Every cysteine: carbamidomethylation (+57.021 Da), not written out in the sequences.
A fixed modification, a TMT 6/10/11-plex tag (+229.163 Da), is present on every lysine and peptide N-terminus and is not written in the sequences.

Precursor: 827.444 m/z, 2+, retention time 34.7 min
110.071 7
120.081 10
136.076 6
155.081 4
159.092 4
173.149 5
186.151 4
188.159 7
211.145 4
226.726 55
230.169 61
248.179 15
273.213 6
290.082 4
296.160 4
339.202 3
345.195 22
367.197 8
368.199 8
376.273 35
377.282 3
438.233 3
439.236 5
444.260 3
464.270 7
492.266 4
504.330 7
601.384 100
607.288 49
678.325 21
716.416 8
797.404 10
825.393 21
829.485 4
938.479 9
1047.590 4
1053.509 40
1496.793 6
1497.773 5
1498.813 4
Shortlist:
* DFDAFIDPQK (99%)
Modifications: only the fixed ones | Elemental formula: C71[13C]8H118N14[15N]2O22 | Monoisotopic mass: 1652.8816 Da | Matched intensity: 71% | From protein: Phosphoribulokinase, chloroplastic (At1g32060, P25697) | Position in protein: 226-235 | Taxon: Arabidopsis thaliana | Precursor neutral mass: 1652.873 Da | Specificity: one end was not made by the enzyme | Order not fixed by the main ion series: none
Assignments: y3 (601.384), intact tag (230.169), b3 (607.288), b7 (1053.509), y1 (376.273), b1 (345.195), b5 (825.393), b4 (678.325), a5 (797.404), immonium F (120.081), b6 (938.479), y4 (716.416), a2 (464.270), y2 (504.330), y5 (829.485), b2 (492.266), y7 (1047.590), y1 isotope (377.282)

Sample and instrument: Material from Arabidopsis thaliana was analysed. Digestion: trypsin. Instrument = Q Exactive; fragmentation = HCD.